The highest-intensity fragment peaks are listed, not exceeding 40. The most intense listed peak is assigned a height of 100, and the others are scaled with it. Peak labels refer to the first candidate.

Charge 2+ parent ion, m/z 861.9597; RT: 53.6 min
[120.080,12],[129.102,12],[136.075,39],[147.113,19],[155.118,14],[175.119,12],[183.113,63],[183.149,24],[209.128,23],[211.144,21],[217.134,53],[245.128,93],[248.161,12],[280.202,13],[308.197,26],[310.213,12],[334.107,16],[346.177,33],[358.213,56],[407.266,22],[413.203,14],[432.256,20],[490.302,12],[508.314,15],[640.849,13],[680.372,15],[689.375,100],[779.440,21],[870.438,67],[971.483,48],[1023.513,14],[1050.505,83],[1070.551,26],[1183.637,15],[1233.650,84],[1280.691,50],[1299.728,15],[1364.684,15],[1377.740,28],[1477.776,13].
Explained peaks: 120.080 -> F immonium, 129.102 -> y_1-H2O, 136.075 -> Y immonium, 147.113 -> y_1, 155.118 -> a_2, 183.113 -> b_2, 183.149 -> int. PL-CO, 211.144 -> int. PL, 217.134 -> int. PF-CO, 245.128 -> int. PF, 248.161 -> y_2, 308.197 -> int. PPL, 310.213 -> int. PLV, 346.177 -> b_3, 407.266 -> int. PPLV, 508.314 -> int. PPLVT, 640.849 -> y_11²⁺, 680.372 -> y_12-H2O²⁺, 689.375 -> y_12²⁺, 870.438 -> y_7, 971.483 -> y_8, 1070.551 -> y_9, 1183.637 -> y_10, 1280.691 -> y_11, 1377.740 -> y_12
Best match: (+26)-VGYPPLVTPFSQYTK (prob. 80%)
Observed mass: 1721.905 Da

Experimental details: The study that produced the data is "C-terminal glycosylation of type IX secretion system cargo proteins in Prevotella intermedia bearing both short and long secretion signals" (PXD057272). Sample source (organism): Prevotella intermedia ATCC 25611 = DSM 20706. Experimental condition: strain: ATCC 25611; medium: brain-heart infusion and tryptic soy broth with hemin, vitamin K and cysteine; time: 24 h growth. Proteins were subjected to digestion with trypsin. Source instrument: Orbitrap Fusion Lumos.